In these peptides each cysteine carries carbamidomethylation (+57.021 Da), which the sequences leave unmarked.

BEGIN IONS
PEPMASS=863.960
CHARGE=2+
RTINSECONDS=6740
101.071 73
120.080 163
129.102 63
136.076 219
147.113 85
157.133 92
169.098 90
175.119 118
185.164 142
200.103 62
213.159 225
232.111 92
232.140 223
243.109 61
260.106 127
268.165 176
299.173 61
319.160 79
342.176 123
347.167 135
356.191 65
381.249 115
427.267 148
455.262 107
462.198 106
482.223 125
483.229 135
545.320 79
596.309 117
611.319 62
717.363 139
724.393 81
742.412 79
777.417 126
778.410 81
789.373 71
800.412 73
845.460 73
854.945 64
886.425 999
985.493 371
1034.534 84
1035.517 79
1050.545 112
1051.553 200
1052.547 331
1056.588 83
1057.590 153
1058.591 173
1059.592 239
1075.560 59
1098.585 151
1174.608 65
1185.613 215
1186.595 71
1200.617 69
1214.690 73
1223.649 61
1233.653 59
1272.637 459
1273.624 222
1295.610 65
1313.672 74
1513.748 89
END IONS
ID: AIGGGVSSIVPVLDDN[+0.9840]GR
How sure: 90%
Chemical formula: C73H123N21O27 | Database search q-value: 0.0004 | Stretches of unproven order: A1-G4, V12-D14
Labelled peaks: 157.133 -> a2+ | 175.119 -> y1+ | 232.140 -> y2+ | 299.173 -> b4+ | 347.167 -> y3+ | 356.191 -> b5+ | 427.267 -> a6+ | 455.262 -> b6+ | 462.198 -> y4+ | 611.319 -> b8-H2O+ | 724.393 -> b9-H2O+ | 742.412 -> b9+ | 789.373 -> y7+ | 854.945 -> parent-H2O++ | 886.425 -> y8+ | 985.493 -> y9+ | 1098.585 -> y10+ | 1185.613 -> y11+ | 1272.637 -> y12+

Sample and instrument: The digesting enzyme was trypsin. Spectra were recorded on Orbitrap Exploris 480 using HCD fragmentation.